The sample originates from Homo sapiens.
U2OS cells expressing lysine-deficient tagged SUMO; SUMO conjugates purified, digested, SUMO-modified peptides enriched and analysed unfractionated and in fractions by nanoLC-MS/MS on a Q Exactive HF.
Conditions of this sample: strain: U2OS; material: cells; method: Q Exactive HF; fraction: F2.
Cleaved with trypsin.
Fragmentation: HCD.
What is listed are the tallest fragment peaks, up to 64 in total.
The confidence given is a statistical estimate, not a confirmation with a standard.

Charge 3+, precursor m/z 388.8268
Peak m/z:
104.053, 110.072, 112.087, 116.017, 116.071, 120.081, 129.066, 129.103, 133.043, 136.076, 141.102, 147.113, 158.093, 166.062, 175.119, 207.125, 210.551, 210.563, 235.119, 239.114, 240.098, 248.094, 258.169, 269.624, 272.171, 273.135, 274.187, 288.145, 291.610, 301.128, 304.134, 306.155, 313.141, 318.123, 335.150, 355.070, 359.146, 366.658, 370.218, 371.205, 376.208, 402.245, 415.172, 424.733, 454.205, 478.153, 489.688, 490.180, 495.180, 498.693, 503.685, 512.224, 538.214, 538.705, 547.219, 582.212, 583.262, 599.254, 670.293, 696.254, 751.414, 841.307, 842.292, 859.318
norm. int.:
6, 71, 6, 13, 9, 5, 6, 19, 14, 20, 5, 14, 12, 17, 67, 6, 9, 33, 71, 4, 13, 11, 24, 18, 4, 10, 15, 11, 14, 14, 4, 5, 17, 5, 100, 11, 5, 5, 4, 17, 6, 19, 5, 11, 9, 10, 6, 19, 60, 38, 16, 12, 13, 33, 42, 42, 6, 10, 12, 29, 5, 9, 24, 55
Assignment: APHYNSC(cam)C(cam)R
ID confidence: 99%
Runners-up: none in contention
PTMs: carbamidomethylation on C7 and carbamidomethylation on C8; Theoretical neutral mass: 1163.4600 Da; Matched intensity: 72%; Source protein: Sodium channel modifier 1 (SCNM1, Q9BWG6); Location: 121-129; Taxon: Homo sapiens
Annotation: y1 175.119, y2 335.150, y3 495.180, y3++ 248.094, y4 582.212, y4++ 291.610, y5 696.254, y6 859.318, y7++ 498.693, y8++ 547.219, b3 306.155, b5 583.262, b6 670.293, y1-NH3 158.093, y2-NH3 318.123, y3-NH3 478.153, y6-H2O 841.307, y6-NH3 842.292, y7-H2O++ 489.688, y7-NH3++ 490.180, y8-H2O++ 538.214, y8-NH3++ 538.705, b3-H2O 288.145, a2 141.102, int PH-CO 207.125, int PH 235.119, int HY-CO 273.135, int HY 301.128, int HYN 415.172, int PHYN 512.224, int PHYNS 599.254, immonium H 110.072, immonium R-NH3 112.087, immonium C(cam) 133.043, immonium Y 136.076